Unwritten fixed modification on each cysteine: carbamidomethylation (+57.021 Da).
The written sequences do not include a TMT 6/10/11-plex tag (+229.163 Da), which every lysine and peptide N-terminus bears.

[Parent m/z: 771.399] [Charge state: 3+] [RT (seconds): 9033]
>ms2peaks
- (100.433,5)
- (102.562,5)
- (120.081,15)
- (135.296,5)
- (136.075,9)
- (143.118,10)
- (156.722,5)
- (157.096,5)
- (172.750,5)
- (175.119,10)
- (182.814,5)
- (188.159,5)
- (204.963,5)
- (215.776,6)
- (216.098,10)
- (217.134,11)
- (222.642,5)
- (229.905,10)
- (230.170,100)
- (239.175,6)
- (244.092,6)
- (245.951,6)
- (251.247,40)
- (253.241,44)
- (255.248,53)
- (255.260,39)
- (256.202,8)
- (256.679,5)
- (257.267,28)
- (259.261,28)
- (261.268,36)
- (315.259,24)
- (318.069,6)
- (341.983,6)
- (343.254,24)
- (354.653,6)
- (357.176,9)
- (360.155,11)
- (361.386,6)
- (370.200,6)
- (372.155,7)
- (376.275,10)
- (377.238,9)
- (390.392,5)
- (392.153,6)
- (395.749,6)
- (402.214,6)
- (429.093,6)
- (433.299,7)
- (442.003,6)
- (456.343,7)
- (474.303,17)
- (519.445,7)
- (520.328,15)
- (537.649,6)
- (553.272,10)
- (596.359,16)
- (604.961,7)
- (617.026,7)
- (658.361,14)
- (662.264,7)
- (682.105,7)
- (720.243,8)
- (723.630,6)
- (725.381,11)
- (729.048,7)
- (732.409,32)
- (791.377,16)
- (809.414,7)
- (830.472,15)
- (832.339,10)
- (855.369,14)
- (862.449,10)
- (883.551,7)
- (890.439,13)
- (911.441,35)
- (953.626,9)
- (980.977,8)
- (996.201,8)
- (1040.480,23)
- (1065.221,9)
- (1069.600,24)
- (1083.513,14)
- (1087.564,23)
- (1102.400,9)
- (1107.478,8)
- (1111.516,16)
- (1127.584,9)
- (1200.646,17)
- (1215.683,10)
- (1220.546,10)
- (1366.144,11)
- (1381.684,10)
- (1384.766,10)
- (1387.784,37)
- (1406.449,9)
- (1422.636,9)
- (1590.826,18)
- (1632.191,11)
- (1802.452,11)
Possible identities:
1) FFNSADEAIQDIPDGSK (confidence 90%)
Molecular formula: C97[13C]8H160N22[15N]2O34
Calculated monoisotopic mass: 2311.1738 Da
Bonds covered: 8 of 16
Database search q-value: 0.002
Protein match: Succinyl-CoA:3-ketoacid-coenzyme A transferase (MGAL_10B079611, A0A8B6FUS2)
Location: 44-60
Explained peaks: 230.170: cleaved tag; 911.441: b(6); 732.409: y(5); 1040.480: b(7); 1111.516: b(8); 120.081: immonium F; 520.328: y(3); 725.381: b(4); 376.275: y(1); 377.238: b(1)

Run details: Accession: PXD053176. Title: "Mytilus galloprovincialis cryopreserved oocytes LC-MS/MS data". This sample is of Mytilus galloprovincialis origin. The sample: material: oocytes; multiplexed conditions: seawater control, DMSO 1.5 M, ethylene glycol 1.5 M, each cryoprotectant with flash freezing or monitored slow freezing; fraction: 4. Digestion of the proteins employed trypsin. Mass spectrometer: LTQ Orbitrap Elite.